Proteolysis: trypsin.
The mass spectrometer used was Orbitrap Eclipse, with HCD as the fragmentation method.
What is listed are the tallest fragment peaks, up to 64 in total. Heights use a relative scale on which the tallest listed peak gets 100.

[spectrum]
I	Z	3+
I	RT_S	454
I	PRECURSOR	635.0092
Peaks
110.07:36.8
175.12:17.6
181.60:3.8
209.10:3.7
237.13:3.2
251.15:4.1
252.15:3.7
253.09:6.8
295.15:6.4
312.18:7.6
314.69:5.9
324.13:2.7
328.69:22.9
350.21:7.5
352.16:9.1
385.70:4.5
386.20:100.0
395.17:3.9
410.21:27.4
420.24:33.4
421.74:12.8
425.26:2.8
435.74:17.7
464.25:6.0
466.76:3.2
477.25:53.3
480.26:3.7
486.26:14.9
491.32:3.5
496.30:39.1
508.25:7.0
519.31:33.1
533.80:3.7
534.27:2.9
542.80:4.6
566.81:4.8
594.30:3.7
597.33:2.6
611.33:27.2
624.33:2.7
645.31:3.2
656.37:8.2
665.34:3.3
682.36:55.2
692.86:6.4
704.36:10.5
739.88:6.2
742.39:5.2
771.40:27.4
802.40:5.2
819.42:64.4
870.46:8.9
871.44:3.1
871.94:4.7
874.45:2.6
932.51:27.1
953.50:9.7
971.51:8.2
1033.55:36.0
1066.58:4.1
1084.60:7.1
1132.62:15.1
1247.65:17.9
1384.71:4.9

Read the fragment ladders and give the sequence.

Precursor m/z 635.0092, charge 3+, neutral mass 1902.006 Da.

y ladder, starting at 19.018 for water plus a proton, read from the C-terminus:
y1 175.12: +156.10 = R
y2 312.18: +137.06 = H
y3 425.26: +113.08 = L/I
y4 496.30: +71.04 = A
y5 611.33: +115.03 = D
y6 682.36: +71.03 = A
y7 819.42: +137.06 = H
y8 932.51: +113.09 = L/I
y9 1033.55: +101.04 = T
y10 1132.62: +99.07 = V
y11 1247.65: +115.03 = D
y12 1384.71: +137.06 = H
MH+ exceeds the last y ion by 518.30, corresponding to perhaps D + V, after taking off the terminal +304.21 (order unknown)

We read the b series from the N-terminus, starting from a proton (1.007):
b1 420.24: +419.23 = D with the terminal +304.21
b2 519.31: +99.07 = V
b3 656.37: +137.06 = H
b4 771.40: +115.03 = D
b5 870.46: +99.06 = V
b6 971.51: +101.05 = T
b7 1084.60: +113.09 = L/I

The peptide assignment is (tmtpro)-DVHDVTLHADAIHR, for which the calculated mass is 1902.003 Da. The mass differences alone cannot distinguish L from I.

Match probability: 99%
Peak identities: 175.12 -> y1, 312.18 -> y2, 425.26 -> y3, 496.30 -> y4, 611.33 -> y5, 682.36 -> y6, 819.42 -> y7, 410.21 -> y7^2+, 932.51 -> y8, 466.76 -> y8^2+, 1033.55 -> y9, 1132.62 -> y10, 566.81 -> y10^2+, 1247.65 -> y11, 624.33 -> y11^2+, 1384.71 -> y12, 692.86 -> y12^2+, 742.39 -> y13^2+, 420.24 -> b1, 519.31 -> b2, 656.37 -> b3, 328.69 -> b3^2+, 771.40 -> b4, 386.20 -> b4^2+, 870.46 -> b5, 435.74 -> b5^2+, 971.51 -> b6, 486.26 -> b6^2+, 1084.60 -> b7, 542.80 -> b7^2+, 704.36 -> b10^2+, 739.88 -> b11^2+, 295.15 -> y2-17, 594.30 -> y5-17, 665.34 -> y6-17, 802.40 -> y7-17, 953.50 -> b6-18, 477.25 -> b6-18^2+, 1066.58 -> b7-18, 533.80 -> b7-18^2+, 491.32 -> a2, 209.10 -> internal HA, 237.13 -> internal VH, 251.15 -> internal LH, 253.09 -> internal HD, 324.13 -> internal HAD, 352.16 -> internal VHD, 395.17 -> internal HADA, 110.07 -> immonium H